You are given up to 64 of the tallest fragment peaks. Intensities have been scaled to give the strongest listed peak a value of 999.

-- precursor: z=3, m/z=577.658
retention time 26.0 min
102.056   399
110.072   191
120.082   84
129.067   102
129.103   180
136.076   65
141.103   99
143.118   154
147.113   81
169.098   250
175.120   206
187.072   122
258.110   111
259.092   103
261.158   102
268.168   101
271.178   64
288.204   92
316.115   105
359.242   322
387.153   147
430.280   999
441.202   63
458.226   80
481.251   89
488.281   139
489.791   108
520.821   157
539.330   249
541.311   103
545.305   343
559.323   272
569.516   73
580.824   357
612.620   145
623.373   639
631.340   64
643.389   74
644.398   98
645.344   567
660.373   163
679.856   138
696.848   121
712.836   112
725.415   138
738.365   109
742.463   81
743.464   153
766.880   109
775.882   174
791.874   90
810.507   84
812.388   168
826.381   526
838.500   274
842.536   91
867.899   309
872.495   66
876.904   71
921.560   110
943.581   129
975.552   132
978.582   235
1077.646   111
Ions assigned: {"147.113": "y1+", "261.158": "y2+", "921.560": "y8+", "978.582": "y9+", "489.791": "y9++", "1077.646": "y10+", "539.330": "y10++", "623.373": "y12++", "129.067": "b2+", "258.110": "b3+", "387.153": "b4+", "129.103": "y1-H2O+", "102.056": "immonium E", "110.072": "immonium H"}
Putative peptide: AGEEVPAVGPSHILLNK (99%)
Mods: none | Formula: C77H127N21O24 | Monoisotopic mass: 1729.9363 Da | Intensity explained: 24% | Cleavages seen: 9 of 16 | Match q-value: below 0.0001 | Protein: Glycoside hydrolase (C3Y92_03760, A0A4P6HIN9)

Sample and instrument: Sample details: material: cells; genotype: wild type; treatment: electron donor: methanol; dose: 20 mM; medium: sulfate basal medium with cobalt and vitamin B12; time: mid-exponential phase. Enzymatic digestion was performed using trypsin. MS2 spectra: HCD, acquired on Orbitrap Exploris 480.